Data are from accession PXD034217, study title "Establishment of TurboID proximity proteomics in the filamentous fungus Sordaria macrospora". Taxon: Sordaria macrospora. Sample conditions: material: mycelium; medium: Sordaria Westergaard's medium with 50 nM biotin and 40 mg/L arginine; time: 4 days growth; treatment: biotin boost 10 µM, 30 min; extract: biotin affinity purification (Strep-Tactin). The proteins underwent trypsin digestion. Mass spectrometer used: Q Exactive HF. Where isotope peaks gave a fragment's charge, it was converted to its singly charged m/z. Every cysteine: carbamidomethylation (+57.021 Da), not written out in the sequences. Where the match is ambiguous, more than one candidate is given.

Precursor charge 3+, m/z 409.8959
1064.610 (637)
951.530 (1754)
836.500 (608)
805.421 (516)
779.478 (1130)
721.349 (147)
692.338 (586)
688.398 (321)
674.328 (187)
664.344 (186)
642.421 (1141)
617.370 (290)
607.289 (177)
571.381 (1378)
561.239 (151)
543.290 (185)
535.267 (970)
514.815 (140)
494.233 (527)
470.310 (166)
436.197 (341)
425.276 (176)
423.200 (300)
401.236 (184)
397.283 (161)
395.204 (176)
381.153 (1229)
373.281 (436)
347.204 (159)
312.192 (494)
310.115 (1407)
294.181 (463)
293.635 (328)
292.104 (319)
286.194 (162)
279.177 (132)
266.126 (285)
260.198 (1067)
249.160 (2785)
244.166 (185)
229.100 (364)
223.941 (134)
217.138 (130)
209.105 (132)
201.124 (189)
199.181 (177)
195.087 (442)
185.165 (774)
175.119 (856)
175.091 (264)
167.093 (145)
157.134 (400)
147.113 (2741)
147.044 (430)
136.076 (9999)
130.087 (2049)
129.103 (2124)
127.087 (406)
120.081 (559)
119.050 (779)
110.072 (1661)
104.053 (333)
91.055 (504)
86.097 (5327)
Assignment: YIDGHAPTLIK
Reliability: 99%
Mods: none | Formula: C57H90N14O16 | Monoisotopic mass: 1226.6659 Da | Error: -0.0 ppm | Share of listed intensity explained: 76% | Species: Sordaria macrospora | Residues whose order the peaks leave open: P7-T8
Ion assignments: 86.097 L/I immonium, 110.072 H immonium, 129.103 y1-H2O, 130.087 y1-NH3, 136.076 Y immonium, 147.113 y1, 167.093 int GH-CO, 195.087 int GH, 209.105 int HA, 249.160 a2, 260.198 y2, 266.126 int GHA, 286.194 y5++, 293.635 b5++, 294.181 int PTL-H2O, 310.115 int DGH, 312.192 int PTL, 373.281 y3, 381.153 int DGHA, 423.200 int IDGH, 425.276 int PTLI, 571.381 y5, 642.421 y6, 779.478 y7, 836.500 y8, 951.530 y9, 1064.610 y10